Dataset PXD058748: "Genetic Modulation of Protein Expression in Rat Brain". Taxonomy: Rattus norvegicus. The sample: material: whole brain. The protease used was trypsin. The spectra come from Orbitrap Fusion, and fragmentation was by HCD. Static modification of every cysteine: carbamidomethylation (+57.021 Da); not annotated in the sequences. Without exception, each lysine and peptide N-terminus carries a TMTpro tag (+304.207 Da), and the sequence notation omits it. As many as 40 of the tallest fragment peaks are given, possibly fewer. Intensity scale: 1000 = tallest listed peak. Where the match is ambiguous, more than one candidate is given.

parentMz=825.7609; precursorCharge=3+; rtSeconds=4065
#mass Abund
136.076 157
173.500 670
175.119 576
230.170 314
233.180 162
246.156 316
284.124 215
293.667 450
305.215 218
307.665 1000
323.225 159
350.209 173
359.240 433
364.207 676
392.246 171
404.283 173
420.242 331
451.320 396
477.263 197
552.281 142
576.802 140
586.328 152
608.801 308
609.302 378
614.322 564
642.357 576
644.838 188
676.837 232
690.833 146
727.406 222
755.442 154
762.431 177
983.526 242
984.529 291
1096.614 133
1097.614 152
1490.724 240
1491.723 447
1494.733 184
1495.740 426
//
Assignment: DGHLLM(ox)DGGYINNLPADIAR - 99%
Formula: C101[13C]7H172N28[15N]2O34S; Theoretical neutral mass: 2474.2548 Da; Mass error: +2.4 ppm; Share of listed intensity explained: 61%; Bonds covered: 12 of 19; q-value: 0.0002; Order not fixed by the main ion series: L5-G9, P15-D17
What each peak is:
307.665	b3++
364.207	b4++
175.119	y1+
642.357	y6+
614.322	b3+
359.240	y3+
609.302	b9++ M+1
420.242	b1+
246.156	y2+
608.801	b9++
984.529	y9+ M+1
983.526	y9+
727.406	b4+
305.215	whole tag
284.124	internal PAD
477.263	b2+
392.246	a1+
136.076	imm(Y)
755.442	y7+
586.328	a3+
1097.614	y10+ M+1
1096.614	y10+